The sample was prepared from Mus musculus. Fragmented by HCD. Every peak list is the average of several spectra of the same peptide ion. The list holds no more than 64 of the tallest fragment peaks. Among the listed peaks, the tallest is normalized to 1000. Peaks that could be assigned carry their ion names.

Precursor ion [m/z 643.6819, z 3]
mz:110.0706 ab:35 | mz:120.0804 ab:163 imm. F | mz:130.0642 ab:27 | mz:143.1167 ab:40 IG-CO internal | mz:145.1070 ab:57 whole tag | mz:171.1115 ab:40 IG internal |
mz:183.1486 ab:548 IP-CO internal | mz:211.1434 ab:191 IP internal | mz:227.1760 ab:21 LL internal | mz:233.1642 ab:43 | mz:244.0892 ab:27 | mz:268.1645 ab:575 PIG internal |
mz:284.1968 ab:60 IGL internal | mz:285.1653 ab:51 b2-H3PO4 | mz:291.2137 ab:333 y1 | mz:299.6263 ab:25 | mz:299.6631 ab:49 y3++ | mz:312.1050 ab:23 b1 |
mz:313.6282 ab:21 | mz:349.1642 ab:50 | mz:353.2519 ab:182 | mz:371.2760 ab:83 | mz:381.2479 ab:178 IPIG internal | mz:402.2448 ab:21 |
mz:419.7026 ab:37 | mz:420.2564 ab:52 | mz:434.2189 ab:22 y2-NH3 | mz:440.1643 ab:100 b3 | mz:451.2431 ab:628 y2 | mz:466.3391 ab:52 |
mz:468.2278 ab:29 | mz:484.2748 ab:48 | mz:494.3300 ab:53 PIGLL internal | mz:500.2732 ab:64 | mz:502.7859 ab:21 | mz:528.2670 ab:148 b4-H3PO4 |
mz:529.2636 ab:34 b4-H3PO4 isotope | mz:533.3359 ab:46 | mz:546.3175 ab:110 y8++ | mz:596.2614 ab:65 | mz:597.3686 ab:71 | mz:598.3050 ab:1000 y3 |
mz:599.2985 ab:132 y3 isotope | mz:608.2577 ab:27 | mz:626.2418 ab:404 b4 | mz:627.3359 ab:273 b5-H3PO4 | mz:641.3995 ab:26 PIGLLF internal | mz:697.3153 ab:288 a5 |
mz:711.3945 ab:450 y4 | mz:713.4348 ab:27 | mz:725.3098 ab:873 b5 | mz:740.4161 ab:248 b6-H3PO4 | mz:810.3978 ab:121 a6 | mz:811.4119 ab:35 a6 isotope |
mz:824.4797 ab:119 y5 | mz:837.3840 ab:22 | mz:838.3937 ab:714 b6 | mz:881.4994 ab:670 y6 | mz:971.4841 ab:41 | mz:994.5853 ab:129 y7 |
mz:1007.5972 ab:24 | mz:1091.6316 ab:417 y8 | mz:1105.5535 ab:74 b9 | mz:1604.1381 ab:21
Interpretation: [iTRAQ4plex]-S[Phospho]AGWVIPIGLLFC[Carbamidomethyl]K[iTRAQ4plex]
Match confidence: high, 99%
Formula: C83[13C]6H142N19[15N]2O22PS | Share of listed intensity explained: 89% | Bonds covered: 12 of 13 | Protein's organism: Mus musculus